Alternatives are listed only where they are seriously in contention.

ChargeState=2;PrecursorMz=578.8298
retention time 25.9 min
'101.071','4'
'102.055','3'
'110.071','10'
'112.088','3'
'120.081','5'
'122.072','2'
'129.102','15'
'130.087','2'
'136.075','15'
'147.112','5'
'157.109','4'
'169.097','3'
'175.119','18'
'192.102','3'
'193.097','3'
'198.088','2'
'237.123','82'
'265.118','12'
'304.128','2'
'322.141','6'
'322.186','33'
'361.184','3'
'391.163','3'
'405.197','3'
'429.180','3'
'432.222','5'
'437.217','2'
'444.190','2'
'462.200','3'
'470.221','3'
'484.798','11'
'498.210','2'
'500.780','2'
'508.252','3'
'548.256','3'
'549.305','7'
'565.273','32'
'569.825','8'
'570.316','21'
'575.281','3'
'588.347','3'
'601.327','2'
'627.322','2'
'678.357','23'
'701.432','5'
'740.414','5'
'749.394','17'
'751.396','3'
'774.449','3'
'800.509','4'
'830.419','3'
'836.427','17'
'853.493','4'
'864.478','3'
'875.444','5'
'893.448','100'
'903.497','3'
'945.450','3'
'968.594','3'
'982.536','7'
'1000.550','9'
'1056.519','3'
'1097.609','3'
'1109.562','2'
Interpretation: RPEMLLLER [high]
Modifications: none; Monoisotopic mass: 1155.6434 Da; Precursor mass error: +1.4 ppm; Intensity explained: 16%; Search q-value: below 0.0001; Neutral mass: 1155.645 Da; Residues the ladder does not order: M4-L5
Assignments:
'101.071','4' [none]
'102.055','3' [immonium E]
'110.071','10' [none]
'112.088','3' [immonium R-NH3]
'120.081','5' [none]
'122.072','2' [none]
'129.102','15' [none]
'130.087','2' [none]
'136.075','15' [none]
'147.112','5' [none]
'157.109','4' [y1-H2O+]
'169.097','3' [none]
'175.119','18' [y1+]
'192.102','3' [none]
'193.097','3' [none]
'198.088','2' [none]
'237.123','82' [none]
'265.118','12' [none]
'304.128','2' [none]
'322.141','6' [none]
'322.186','33' [none]
'361.184','3' [none]
'391.163','3' [none]
'405.197','3' [none]
'429.180','3' [none]
'432.222','5' [none]
'437.217','2' [none]
'444.190','2' [none]
'462.200','3' [none]
'470.221','3' [none]
'484.798','11' [none]
'498.210','2' [none]
'500.780','2' [y8++]
'508.252','3' [none]
'548.256','3' [none]
'549.305','7' [none]
'565.273','32' [none]
'569.825','8' [parent-H2O++]
'570.316','21' [parent-NH3++]
'575.281','3' [none]
'588.347','3' [none]
'601.327','2' [none]
'627.322','2' [b5+]
'678.357','23' [none]
'701.432','5' [none]
'740.414','5' [b6+]
'749.394','17' [none]
'751.396','3' [none]
'774.449','3' [y6+]
'800.509','4' [none]
'830.419','3' [none]
'836.427','17' [none]
'853.493','4' [b7+]
'864.478','3' [none]
'875.444','5' [none]
'893.448','100' [none]
'903.497','3' [y7+]
'945.450','3' [none]
'968.594','3' [none]
'982.536','7' [b8+]
'1000.550','9' [y8+]
'1056.519','3' [none]
'1097.609','3' [none]
'1109.562','2' [none]
Probably co-isolated: TYGSALGADFR, charge 2, m/z 579.28; its peaks: 265.118 b2+, 322.141 b3+, 322.186 y2+, 508.252 y4+, 565.273 y5+, 678.357 y6+, 749.394 y7+, 836.427 y8+, 893.448 y9+

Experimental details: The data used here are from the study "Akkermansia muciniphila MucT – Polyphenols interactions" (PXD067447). This one is from Akkermansia muciniphila ATCC BAA-835. Recorded for this sample: strain: MucT (ATCC BAA-835); material: cells; medium: basal medium; treatment: vehicle control; time: 21 h. The proteins underwent trypsin digestion. The mass spectrometer used was Orbitrap Exploris 480, with HCD as the fragmentation method.